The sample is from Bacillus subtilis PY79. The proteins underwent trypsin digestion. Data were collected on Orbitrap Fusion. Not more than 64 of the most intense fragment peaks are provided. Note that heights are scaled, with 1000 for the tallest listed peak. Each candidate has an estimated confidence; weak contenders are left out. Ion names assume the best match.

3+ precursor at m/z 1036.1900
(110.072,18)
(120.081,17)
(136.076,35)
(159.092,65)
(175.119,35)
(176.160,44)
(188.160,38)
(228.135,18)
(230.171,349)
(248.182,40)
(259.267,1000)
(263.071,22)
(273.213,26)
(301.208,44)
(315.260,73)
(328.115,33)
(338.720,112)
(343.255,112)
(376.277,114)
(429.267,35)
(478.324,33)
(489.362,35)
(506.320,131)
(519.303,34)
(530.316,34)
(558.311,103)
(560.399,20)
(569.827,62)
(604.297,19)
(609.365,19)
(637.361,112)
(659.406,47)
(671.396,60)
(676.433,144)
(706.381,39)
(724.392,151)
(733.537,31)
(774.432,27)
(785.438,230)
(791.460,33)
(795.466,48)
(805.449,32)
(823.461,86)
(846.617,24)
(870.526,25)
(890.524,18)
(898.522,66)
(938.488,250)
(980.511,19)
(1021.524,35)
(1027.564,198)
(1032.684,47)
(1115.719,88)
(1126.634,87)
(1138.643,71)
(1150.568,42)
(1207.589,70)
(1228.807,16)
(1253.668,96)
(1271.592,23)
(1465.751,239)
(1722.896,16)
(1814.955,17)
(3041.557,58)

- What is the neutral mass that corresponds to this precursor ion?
  Multiplying (m/z − 1.00728) by 3 gives a neutral mass of 3105.548 Da.

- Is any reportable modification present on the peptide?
  Yes, the peptide has a TMT 6/10/11-plex tag on the N-terminus, oxidation on M7 and a TMT 6/10/11-plex tag on K23.

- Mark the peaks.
    120.081 imm F
  136.076 imm Y
  175.119 y1
  230.171 tag ion
  315.260 a1
  328.115 PDD internal
  338.720 y4^2
  343.255 b1
  478.324 a2
  506.320 b2
  519.303 y7^2
  569.827 y8^2
  609.365 a3
  637.361 b3
  659.406 y4-17
  676.433 y4
  706.381 b4-18
  724.392 b4
  774.432 y5-17
  791.460 y5
  795.466 a5
  805.449 b5-18
  823.461 b5
  890.524 y6
  938.488 b6
  1021.524 b7-64
  1138.643 y8
  1150.568 b8-64
  1207.589 b9-64
  1253.668 y9
  1271.592 b9
  1465.751 y11
  1722.896 y14

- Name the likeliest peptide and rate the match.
  [TMT6plex]-LYMSVDM[Oxidation]EGISGLPDDTFVDSGK[TMT6plex]R - high

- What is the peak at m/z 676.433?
  Ion y4 is the peak at m/z 676.433: the last 4 residues (SGKR), charge 1+.

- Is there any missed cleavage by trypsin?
  Missed cleavage count: 1; located after K23.

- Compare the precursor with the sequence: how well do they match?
  The theoretical m/z is 1036.1874, which gives an error of +2.5 ppm.